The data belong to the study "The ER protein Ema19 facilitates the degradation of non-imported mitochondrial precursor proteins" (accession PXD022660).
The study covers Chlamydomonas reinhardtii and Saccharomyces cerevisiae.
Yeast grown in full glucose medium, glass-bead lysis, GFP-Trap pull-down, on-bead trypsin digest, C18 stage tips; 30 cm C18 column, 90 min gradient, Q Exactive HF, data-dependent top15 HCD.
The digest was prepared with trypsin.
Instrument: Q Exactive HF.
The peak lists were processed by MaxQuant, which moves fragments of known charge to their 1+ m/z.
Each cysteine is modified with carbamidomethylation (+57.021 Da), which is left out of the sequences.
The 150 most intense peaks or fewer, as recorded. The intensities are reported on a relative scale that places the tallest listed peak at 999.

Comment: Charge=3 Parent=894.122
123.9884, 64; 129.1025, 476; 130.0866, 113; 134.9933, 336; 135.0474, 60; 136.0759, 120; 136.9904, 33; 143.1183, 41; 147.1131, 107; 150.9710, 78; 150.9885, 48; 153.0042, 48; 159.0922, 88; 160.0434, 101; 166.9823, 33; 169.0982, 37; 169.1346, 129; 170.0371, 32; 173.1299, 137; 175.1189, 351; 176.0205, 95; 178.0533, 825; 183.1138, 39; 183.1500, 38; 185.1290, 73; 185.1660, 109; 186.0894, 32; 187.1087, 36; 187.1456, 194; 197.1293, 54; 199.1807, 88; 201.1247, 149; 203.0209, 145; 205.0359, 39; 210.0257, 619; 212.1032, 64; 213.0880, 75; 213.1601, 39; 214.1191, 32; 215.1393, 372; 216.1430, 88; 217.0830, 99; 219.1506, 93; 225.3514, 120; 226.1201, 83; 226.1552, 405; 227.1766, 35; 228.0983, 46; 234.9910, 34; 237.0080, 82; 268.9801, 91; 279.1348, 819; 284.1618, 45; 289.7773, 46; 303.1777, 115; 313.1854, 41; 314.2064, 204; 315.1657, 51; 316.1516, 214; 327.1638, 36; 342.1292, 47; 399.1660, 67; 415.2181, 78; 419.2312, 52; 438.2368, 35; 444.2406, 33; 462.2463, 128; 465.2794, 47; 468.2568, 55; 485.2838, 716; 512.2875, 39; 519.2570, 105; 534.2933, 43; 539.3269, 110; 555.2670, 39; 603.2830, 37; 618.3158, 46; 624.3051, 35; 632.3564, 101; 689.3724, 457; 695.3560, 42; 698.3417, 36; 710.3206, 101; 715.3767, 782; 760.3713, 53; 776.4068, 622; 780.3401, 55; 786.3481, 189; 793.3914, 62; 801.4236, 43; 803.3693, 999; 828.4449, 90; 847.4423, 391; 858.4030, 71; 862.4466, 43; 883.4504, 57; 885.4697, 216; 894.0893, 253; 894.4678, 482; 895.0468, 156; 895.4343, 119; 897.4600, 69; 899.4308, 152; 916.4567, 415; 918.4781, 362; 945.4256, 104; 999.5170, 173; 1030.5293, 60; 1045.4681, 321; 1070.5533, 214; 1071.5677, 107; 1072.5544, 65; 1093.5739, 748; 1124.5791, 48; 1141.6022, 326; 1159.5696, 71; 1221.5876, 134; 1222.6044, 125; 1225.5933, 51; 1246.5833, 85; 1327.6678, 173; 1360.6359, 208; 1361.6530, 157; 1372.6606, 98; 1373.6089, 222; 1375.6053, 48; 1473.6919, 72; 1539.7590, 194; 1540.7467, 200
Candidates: {"(carb)-RYVPEDIPKPDWAANGLPVSEQR": "85%", "none of these": "15%"}
Calculated monoisotopic mass: 2679.3405 Da
Intensity explained: 27%
Bond coverage: 16 of 22
Annotation: 136.08 (immonium Y), 159.09 (immonium W), 175.12 (y1+), 284.16 (internal PVS), 303.18 (y2+), 316.15 (internal VSE), 342.13 (internal PED), 399.17 (internal PDW), 438.24 (internal PKPD), 444.24 (b3-H2O+), 462.25 (b3+), 519.26 (y4+), 618.32 (y5+), 695.36 (internal PKPDWA), 698.34 (y6-NH3+), 715.38 (y6+), 786.35 (b6-NH3+), 803.37 (b6+), 828.44 (y7+), 885.47 (y8+), 899.43 (b7-NH3+), 916.46 (b7+), 999.52 (y9+), 1070.55 (y10+), 1072.55 (b19-H2O++), 1124.58 (b9-NH3+), 1141.60 (b9+), 1159.57 (y21++), 1327.67 (y12+), 1539.76 (b12+)